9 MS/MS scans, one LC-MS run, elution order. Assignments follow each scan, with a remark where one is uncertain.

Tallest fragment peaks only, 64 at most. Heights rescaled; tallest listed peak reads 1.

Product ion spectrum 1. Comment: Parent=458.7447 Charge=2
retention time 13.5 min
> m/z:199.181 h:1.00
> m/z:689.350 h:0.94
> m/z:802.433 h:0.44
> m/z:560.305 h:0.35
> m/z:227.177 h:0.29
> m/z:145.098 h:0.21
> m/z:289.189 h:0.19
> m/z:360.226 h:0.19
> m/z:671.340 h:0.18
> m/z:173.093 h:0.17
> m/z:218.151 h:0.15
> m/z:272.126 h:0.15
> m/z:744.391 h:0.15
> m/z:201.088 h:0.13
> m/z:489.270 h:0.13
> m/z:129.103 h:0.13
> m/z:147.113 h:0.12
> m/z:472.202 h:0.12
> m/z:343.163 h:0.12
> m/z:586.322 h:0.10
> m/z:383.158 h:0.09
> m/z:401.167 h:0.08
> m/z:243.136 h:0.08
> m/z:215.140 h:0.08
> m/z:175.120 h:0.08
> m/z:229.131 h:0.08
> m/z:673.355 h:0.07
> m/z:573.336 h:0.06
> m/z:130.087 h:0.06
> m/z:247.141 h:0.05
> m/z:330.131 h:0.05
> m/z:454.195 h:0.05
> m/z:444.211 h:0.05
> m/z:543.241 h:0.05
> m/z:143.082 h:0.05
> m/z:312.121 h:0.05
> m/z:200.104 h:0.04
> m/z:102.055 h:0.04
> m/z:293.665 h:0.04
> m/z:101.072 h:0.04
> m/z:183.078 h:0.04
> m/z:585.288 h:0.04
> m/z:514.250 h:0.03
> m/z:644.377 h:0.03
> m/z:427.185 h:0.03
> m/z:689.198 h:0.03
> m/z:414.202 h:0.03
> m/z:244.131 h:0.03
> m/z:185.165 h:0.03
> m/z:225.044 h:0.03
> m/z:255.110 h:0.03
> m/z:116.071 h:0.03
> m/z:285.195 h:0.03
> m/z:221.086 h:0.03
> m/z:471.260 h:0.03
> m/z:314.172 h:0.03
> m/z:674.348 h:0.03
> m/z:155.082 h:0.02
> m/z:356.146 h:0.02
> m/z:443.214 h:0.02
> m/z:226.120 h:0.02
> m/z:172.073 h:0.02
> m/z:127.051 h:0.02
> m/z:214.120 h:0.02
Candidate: FLLDPSD[-18.0106]K
Confidence: very low
Peak annotations: y1-H2O 129.103; y1-NH3 130.087; y1 147.113; y2-H2O 226.120; y2 244.131; y5++ 272.126; b4-H2O 471.260; b4 489.270; y5 543.241; b5 586.322; b6 673.355

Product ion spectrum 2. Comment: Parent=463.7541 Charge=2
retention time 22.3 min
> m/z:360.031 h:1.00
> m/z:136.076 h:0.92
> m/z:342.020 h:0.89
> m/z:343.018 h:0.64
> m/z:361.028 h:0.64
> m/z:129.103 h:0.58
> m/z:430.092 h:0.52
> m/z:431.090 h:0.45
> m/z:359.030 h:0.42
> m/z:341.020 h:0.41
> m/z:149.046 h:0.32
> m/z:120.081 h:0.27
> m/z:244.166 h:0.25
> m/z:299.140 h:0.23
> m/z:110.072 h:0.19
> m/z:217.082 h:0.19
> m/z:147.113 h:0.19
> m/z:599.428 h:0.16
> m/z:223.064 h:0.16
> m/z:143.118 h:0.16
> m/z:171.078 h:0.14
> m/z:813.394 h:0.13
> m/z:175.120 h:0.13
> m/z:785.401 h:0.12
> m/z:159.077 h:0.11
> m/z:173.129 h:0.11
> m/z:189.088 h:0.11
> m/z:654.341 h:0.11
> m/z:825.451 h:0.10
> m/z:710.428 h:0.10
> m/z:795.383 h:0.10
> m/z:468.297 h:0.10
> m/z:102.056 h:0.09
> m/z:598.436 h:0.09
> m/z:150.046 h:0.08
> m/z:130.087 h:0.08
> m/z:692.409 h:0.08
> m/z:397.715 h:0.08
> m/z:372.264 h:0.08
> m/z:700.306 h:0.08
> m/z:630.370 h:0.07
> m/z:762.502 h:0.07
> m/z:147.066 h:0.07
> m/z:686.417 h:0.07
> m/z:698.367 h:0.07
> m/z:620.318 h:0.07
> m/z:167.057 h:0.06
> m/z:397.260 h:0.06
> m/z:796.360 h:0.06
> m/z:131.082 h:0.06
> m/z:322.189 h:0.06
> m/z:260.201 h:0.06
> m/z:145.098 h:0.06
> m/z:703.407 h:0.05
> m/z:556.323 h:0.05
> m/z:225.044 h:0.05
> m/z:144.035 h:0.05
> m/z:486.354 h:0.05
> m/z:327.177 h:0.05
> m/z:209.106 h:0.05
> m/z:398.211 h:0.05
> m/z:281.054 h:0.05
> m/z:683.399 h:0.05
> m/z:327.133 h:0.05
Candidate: TDEIAHLK
Confidence: high
Modified residues: none; Calculated monoisotopic mass: 925.4869 Da
Peak annotations: imm. E 102.056; imm. H 110.072; y1-H2O 129.103; y1-NH3 130.087; y1 147.113; a2 189.088; b2 217.082; y2 260.201; y3 397.260; y4 468.297; y6-H2O 692.409; y6 710.428; y7 825.451

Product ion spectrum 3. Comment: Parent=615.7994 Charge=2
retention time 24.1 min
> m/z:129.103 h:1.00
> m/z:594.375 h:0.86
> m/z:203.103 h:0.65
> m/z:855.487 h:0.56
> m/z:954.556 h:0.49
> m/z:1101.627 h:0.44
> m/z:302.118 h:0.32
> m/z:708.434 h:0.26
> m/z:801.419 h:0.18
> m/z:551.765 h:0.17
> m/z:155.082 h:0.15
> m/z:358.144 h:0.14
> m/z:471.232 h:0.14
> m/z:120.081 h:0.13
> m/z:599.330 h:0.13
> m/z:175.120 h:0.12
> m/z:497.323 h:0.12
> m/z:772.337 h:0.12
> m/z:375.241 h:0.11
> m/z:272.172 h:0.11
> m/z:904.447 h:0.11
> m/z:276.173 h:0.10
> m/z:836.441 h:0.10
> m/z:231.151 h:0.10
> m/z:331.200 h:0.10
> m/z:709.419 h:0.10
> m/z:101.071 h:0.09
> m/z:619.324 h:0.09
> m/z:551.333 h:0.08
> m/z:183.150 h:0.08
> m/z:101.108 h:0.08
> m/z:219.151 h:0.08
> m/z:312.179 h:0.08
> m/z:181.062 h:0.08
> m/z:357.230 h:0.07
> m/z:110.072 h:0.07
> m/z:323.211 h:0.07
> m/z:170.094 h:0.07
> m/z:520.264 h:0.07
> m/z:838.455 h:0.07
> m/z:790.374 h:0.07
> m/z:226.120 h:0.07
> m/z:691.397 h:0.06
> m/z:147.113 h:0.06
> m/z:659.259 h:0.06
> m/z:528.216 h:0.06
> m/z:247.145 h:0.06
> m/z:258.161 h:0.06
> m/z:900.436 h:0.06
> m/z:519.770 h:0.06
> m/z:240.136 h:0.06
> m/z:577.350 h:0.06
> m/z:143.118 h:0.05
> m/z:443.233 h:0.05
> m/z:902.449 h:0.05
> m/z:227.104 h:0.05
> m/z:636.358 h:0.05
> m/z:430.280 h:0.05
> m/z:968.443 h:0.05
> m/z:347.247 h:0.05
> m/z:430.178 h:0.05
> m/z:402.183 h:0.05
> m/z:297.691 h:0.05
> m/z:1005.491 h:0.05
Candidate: GAPGM[+15.9949]PEMLKPS
Confidence: low
Peak annotations: a2 101.071; imm. K 101.108; y2 203.103; b3 226.120; y3 331.200; a5 402.183; b5 430.178; y10-CH4SO++ 519.770; y10++ 551.765; y7 801.419; y9 1005.491

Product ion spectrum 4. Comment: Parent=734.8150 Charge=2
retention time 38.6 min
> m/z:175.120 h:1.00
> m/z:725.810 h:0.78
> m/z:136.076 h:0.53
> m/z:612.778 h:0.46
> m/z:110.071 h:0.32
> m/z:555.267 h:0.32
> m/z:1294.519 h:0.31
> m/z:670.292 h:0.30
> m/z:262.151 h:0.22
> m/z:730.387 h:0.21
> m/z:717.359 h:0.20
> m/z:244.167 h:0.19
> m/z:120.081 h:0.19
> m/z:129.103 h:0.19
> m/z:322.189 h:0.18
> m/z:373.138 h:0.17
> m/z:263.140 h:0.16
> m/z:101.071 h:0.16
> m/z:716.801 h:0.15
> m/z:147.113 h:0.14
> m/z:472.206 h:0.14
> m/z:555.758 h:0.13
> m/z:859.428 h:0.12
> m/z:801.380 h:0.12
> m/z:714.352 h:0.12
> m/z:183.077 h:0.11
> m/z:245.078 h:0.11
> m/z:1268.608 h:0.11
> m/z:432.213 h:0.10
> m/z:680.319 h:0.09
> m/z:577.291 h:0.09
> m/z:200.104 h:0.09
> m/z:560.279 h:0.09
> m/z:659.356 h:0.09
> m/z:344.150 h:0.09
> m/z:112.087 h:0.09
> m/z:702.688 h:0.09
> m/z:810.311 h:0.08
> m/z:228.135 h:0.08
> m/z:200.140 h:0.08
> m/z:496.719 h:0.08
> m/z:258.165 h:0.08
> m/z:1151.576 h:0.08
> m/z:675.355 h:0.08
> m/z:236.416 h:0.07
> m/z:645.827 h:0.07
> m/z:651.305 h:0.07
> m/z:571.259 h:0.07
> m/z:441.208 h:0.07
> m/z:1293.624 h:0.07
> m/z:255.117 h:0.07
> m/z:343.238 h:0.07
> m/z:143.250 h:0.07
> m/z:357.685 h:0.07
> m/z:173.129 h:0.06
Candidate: EDDVEEAVQAADR + a sodium ion in place of a proton (+21.982 Da) (site open)
Confidence: high
Peak annotations: imm. Q 101.071; imm. R-NH3 112.087; y1 175.120; b2 245.078; y5 560.279; y11++ 612.778; y6 659.356; y12++ 670.292; parent-H2O++ 725.810; y7 730.387; y8 859.428; b12 1294.519

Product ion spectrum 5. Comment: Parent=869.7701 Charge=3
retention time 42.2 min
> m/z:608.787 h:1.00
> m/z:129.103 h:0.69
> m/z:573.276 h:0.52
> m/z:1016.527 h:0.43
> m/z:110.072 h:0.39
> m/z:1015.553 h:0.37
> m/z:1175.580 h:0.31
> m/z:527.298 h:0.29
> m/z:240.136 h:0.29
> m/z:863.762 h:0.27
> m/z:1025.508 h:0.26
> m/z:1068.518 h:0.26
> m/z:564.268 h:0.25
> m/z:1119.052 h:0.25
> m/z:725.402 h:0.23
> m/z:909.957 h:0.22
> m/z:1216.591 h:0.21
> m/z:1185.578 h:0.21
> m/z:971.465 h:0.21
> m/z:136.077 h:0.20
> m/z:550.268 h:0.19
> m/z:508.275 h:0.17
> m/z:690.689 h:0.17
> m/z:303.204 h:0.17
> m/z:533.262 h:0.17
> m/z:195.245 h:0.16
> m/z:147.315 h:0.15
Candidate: KEITTSEEIAQVATISANGDSHVGK plus a sodium ion in place of a proton (+21.982 Da), site not determined
Confidence: low
Peak annotations: imm. H 110.072; y1-H2O 129.103; b2-H2O 240.136; y3 303.204; y5 527.298; parent-H2O+++ 863.762; y18++ 909.957; y10 971.465; y21++ 1068.518; y22++ 1119.052; y23++ 1175.580; y12 1185.578

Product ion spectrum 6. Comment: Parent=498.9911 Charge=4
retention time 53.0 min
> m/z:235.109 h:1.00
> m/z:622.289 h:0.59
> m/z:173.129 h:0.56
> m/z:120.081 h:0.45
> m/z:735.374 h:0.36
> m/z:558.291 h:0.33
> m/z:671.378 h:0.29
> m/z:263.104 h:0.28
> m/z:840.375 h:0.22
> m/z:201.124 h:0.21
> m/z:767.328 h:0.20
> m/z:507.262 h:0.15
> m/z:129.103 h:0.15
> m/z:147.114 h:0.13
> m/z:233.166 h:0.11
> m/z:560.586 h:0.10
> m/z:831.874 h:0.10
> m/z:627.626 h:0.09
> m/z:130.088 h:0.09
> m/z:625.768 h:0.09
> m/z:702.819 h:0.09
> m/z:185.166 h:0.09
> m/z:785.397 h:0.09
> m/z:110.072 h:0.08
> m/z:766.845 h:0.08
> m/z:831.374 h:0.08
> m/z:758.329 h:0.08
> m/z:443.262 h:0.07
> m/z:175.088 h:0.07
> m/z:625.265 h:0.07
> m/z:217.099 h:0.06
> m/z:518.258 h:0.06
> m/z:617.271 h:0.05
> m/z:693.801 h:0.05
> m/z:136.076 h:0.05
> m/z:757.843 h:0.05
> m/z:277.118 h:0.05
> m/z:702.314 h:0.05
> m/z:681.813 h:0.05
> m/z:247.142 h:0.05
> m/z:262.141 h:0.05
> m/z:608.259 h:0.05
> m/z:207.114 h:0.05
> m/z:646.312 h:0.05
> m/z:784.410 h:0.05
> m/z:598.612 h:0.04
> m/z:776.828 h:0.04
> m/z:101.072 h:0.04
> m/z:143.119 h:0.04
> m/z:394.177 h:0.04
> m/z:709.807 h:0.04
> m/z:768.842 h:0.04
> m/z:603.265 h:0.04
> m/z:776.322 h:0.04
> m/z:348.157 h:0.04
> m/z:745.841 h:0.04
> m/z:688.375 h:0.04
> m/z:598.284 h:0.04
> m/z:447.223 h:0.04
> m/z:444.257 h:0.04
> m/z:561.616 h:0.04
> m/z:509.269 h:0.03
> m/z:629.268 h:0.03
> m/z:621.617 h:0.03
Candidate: ISIFEAVHGSAPDIAGQDK with a calcium ion in place of two protons (+37.947 Da) (unlocalised)
Confidence: high
Peak annotations: imm. Q 101.072; imm. H 110.072; imm. F 120.081; y1-H2O 129.103; y1-NH3 130.088; y1 147.114; a2 173.129; b2 201.124; y2 262.141; internal FEA 348.157; b4-H2O 443.262; y4 447.223; y5 518.258; y16+++ 560.586; y17+++ 598.284; y12-H2O++ 608.259; y12++ 617.271; b13++ 681.813; y14-NH3++ 693.801; y14++ 702.314; y15-H2O++ 757.843; y15-NH3++ 758.329; y15++ 766.845; y16-H2O++ 831.374; y16-NH3++ 831.874; y16++ 840.375

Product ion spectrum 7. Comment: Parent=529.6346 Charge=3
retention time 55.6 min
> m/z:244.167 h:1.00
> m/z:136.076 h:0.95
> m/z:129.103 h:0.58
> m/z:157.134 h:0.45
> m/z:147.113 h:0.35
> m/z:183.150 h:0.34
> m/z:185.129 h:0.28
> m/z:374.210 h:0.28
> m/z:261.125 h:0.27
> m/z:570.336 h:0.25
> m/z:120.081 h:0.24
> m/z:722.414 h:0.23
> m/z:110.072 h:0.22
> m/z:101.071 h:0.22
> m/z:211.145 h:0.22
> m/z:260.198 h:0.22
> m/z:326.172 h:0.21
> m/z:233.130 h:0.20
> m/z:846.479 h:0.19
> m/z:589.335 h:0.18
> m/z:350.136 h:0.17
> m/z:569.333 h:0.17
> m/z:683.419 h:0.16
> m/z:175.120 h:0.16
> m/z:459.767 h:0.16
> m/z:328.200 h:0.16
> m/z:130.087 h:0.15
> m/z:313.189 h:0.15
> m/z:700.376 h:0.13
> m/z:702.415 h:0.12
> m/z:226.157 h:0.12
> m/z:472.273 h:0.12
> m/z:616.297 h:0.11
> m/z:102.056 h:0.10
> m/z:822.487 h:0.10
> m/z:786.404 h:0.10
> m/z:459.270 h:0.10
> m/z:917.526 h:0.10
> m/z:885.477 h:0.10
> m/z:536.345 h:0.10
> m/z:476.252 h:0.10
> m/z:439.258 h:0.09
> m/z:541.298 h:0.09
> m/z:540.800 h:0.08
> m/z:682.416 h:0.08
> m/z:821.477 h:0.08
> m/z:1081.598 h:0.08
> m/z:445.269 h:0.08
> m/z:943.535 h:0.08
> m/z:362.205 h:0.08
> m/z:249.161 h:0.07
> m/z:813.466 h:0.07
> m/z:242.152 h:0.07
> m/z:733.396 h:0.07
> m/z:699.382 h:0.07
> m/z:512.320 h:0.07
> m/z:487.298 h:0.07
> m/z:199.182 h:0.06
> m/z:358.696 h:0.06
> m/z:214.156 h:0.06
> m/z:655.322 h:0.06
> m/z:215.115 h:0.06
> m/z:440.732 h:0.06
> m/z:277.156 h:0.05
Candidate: KN[+0.9840]GSLDLGVILNTNK
Confidence: high
Modified residues: deamidation on N2; Calculated monoisotopic mass: 1585.8675 Da
Peak annotations: y1-H2O 129.103; y1-NH3 130.087; y1 147.113; y3 362.205; y4 476.252; y5 589.335; b6 616.297; y6 702.415; b8 786.404; b9 885.477

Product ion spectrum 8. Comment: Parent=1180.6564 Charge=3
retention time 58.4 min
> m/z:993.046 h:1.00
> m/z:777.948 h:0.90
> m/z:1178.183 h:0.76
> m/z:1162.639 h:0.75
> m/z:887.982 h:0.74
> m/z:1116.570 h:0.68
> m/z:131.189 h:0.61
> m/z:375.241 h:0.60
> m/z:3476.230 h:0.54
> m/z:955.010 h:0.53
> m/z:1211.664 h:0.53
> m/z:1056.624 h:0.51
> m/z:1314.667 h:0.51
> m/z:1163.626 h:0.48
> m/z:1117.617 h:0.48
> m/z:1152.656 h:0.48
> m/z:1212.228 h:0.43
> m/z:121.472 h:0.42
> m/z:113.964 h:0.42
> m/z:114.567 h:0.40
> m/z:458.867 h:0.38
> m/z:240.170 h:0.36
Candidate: RQFVESEKLPVIKPLPLHLESPVPSDIDISR as its M+1 isotope
Confidence: low
Peak annotations: y3 375.241; b13++ 777.948; y16++ 887.982; y18++ 993.046; b18++ 1056.624; b9 1117.617; b21-H2O++ 1212.228; y12 1314.667

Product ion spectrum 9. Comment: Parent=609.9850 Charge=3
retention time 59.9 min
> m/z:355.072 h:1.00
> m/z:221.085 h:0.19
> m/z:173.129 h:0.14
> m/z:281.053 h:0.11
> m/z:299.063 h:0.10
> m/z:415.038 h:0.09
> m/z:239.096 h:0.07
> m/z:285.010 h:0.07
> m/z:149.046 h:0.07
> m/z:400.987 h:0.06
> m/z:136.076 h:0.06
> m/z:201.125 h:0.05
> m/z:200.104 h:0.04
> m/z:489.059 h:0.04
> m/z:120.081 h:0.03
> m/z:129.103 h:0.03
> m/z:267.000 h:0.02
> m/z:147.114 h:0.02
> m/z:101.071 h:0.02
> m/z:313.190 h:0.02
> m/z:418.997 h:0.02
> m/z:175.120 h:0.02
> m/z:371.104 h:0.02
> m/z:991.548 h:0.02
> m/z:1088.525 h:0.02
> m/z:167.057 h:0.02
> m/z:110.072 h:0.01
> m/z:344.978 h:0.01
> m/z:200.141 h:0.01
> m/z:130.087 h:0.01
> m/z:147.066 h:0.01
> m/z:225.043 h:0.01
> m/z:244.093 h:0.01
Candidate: TVAQLVQTLEQHDAM[+15.9949]K
Confidence: low
Peak annotations: imm. Q 101.071; imm. H 110.072; y1-H2O 129.103; y1-NH3 130.087; y1 147.114; a2 173.129; b2 201.125; y9 1088.525

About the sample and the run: Sample: Saccharomyces cerevisiae. The study screens AMPylated (and phosphorylated) proteins in yeast mitochondria from wild-type cells and cells lacking the SelO-family AMPylase Fmp40. Percoll-purified mitochondria from both strains were analysed label-free, alongside Trx3-myc pull-downs from both backgrounds. A role for Atp16 serine 29 modification in ATP synthase coupling was then tested with point mutants. Percoll-gradient purified mitochondria from YPGlyA-grown cells, guanidine lysis, acetone precipitation, tryptic digestion; Evosep One with Orbitrap Exploris 480, DDA positive mode; searches include phosphoadenosine (HKSTY) and phosphorylation variable modifications. Recorded for this sample: material: mitochondria; genotype: fmp40 deletion; method: Orbitrap Exploris 480, DDA positive mode. Cleavage enzyme: trypsin. The experiment used HCD for fragmentation.